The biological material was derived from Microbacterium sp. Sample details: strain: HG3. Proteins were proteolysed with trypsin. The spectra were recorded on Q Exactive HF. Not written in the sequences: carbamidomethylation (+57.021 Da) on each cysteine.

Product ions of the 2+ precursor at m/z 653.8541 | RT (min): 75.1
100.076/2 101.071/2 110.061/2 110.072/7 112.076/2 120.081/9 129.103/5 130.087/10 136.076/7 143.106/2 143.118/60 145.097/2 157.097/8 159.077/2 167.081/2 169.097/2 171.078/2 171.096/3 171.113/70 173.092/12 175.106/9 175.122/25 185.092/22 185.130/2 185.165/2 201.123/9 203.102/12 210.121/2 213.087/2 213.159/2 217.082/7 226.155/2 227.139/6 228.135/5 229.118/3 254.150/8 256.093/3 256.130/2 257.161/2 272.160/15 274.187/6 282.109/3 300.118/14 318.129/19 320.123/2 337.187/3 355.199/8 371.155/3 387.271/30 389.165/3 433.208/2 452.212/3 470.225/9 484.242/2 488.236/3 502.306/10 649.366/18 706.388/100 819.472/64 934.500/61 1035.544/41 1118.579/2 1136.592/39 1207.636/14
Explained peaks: 175.122: y1, 274.187: y2, 387.271: y3, 649.366: y5, 706.388: y6, 819.472: y7, 934.500: y8, 1035.544: y9, 1136.592: y10, 1207.636: y11, 171.113: b2, 272.160: b3, 488.236: b5, 257.161: y2-NH3, 1118.579: y10-H2O, 254.150: b3-H2O, 355.199: b4-H2O, 470.225: b5-H2O, 143.118: a2, 145.097: AT-CO internal, 173.092: AT internal, 175.106: TT-CO internal, 185.092: TT-H2O internal, 185.165: LV-CO internal, 201.123: DL-CO internal, 203.102: TT internal, 213.159: LV internal, 217.082: TD internal, 229.118: DL internal, 300.118: TTD-H2O internal, 318.129: TTD internal, 320.123: GFD internal, 389.165: ATTD internal, 433.208: DLGF internal, 120.081: immonium F
Call: VATTDLGFDLVR
Posterior probability: 99%
PTMs: none
Chemical formula: C58H95N15O19
Calculated mass: 1305.6929 Da
Share of listed intensity explained: 87%
Bond coverage: 10 of 11
Order taken from the database: F8-D9